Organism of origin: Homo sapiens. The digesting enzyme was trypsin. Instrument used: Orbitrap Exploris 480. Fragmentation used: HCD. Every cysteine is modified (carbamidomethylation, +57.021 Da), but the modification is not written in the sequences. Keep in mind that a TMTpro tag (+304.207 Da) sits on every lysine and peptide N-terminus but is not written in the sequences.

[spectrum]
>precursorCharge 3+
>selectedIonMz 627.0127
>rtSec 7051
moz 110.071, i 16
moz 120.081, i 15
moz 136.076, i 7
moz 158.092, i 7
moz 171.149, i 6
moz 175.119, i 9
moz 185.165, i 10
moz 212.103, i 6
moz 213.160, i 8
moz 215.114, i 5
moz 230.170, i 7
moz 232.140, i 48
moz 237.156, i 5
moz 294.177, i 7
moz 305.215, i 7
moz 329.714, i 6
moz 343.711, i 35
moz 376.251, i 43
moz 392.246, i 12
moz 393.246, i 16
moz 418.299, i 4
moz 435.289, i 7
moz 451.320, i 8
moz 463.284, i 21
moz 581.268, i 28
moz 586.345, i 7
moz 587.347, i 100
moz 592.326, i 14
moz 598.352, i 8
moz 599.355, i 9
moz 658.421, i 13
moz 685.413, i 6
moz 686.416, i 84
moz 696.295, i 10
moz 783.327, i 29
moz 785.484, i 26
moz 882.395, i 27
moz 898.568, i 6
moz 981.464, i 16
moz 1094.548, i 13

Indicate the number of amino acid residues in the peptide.
15 residues long.

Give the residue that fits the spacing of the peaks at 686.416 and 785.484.
The residue mass of valine (V) is 99.068, which matches the gap of 99.068.

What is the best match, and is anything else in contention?
APNVVLVVSDSFDGR [almost certain, 99%]

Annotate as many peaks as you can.
imm. F 120.08, y1-17 158.09, y1 175.12, int(VL-28) 185.17, int(PN) 212.10, int(VL) 213.16, y2-17 215.11, y2 232.14, cleaved tag 305.22, b1 376.25, y5 581.27, b3 587.35, a4 658.42, b4 686.42, y6 696.30, y7 783.33, b5 785.48, y8 882.40, b6 898.57, y9 981.46, y10 1094.55

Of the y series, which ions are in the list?
y1, y2, y5, y6, y7, y8, y9 and y10.

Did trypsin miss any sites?
None.